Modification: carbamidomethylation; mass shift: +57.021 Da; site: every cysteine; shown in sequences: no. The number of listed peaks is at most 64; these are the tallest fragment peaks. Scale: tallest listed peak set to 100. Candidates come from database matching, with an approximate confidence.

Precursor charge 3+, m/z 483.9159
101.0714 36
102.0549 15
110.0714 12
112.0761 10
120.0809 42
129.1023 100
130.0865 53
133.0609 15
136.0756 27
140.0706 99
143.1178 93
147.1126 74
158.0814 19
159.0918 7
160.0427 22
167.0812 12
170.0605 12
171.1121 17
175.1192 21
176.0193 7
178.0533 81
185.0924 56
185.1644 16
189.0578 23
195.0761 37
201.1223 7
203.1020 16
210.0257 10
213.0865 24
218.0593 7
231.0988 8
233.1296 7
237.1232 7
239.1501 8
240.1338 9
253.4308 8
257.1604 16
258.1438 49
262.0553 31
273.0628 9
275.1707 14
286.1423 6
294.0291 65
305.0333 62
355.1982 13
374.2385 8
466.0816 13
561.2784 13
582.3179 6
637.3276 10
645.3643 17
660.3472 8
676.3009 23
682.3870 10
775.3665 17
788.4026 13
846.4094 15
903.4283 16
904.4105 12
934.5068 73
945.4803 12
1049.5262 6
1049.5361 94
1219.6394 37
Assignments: [(147.1126, "y1 +K"), (275.1707, "y2 +Q"), (374.2385, "y3 +V"), (934.5068, "y8"), (1049.5361, "y9 +D"), (1219.6394, "y11 +GL"), (231.0988, "b2 +ET"), (129.1023, "y1-H2O"), (130.0865, "y1-NH3"), (257.1604, "y2-H2O"), (258.1438, "y2-NH3"), (213.0865, "b2-H2O"), (102.0549, "a1"), (203.1020, "a2"), (101.0714, "imm. Q"), (120.0809, "imm. F")]
Candidates, best first: {"ETGLDGFRAEVQK": "99%"}
Formula: C62H100N18O22 | Calculated mass: 1448.7260 Da | Error: -0.1 ppm | Share of listed intensity explained: 39% | Backbone bonds with an ion: 6 of 12 | Measured neutral mass: 1448.726 Da

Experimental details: Protease used: trypsin. Spectrometer: Orbitrap Fusion. Fragments with a clear isotope pattern were recalculated as singly charged ions.